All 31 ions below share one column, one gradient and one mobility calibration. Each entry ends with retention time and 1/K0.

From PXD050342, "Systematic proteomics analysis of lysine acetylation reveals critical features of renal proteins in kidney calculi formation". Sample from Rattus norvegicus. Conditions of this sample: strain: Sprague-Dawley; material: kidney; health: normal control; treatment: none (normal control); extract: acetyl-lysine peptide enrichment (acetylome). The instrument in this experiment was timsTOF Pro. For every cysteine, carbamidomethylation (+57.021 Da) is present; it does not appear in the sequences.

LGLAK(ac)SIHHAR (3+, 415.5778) RT 12.2 min; 1/K0 = 0.770
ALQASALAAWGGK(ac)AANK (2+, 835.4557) RT 39.3 min; 1/K0 = 1.117
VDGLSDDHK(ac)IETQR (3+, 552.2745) RT 16.7 min; 1/K0 = 0.806
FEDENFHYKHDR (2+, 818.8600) RT 8.9 min; 1/K0 = 1.082
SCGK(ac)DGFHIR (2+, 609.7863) RT 17.2 min; 1/K0 = 0.941
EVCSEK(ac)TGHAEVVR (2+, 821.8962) RT 10.6 min; 1/K0 = 1.086
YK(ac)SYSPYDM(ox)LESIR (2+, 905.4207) RT 38.5 min; 1/K0 = 1.113
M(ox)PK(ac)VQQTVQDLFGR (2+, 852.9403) RT 45.1 min; 1/K0 = 1.094
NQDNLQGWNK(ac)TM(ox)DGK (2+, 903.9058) RT 21.6 min; 1/K0 = 1.108
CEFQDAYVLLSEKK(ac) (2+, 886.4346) RT 47.4 min; 1/K0 = 1.127
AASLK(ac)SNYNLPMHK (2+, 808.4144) RT 25.7 min; 1/K0 = 1.104
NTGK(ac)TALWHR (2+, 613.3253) RT 18.8 min; 1/K0 = 0.956
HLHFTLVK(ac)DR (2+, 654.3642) RT 24.7 min; 1/K0 = 0.988
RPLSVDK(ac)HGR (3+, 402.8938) RT 8.1 min; 1/K0 = 0.767
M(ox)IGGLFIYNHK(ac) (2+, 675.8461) RT 42.7 min; 1/K0 = 1.010
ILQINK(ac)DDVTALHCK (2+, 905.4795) RT 33.8 min; 1/K0 = 1.197
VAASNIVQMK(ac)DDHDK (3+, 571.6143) RT 23.0 min; 1/K0 = 0.835
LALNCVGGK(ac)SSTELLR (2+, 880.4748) RT 39.5 min; 1/K0 = 1.142
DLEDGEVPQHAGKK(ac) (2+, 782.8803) RT 13.5 min; 1/K0 = 1.066
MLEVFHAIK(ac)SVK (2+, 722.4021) RT 42.9 min; 1/K0 = 1.085
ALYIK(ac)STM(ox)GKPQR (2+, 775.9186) RT 16.4 min; 1/K0 = 1.086
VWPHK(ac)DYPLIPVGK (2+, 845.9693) RT 41.9 min; 1/K0 = 1.128
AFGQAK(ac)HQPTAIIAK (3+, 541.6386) RT 21.6 min; 1/K0 = 0.799
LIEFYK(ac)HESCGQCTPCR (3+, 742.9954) RT 26.5 min; 1/K0 = 0.909
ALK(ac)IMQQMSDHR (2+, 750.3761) RT 28.4 min; 1/K0 = 1.060
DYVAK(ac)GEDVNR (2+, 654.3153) RT 16.2 min; 1/K0 = 0.960
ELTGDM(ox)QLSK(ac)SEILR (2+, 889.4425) RT 36.8 min; 1/K0 = 1.115
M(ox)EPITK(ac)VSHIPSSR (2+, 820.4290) RT 22.4 min; 1/K0 = 1.079
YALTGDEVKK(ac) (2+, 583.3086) RT 19.6 min; 1/K0 = 0.922
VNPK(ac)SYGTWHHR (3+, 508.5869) RT 13.8 min; 1/K0 = 0.800
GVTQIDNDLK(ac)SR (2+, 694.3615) RT 23.8 min; 1/K0 = 0.991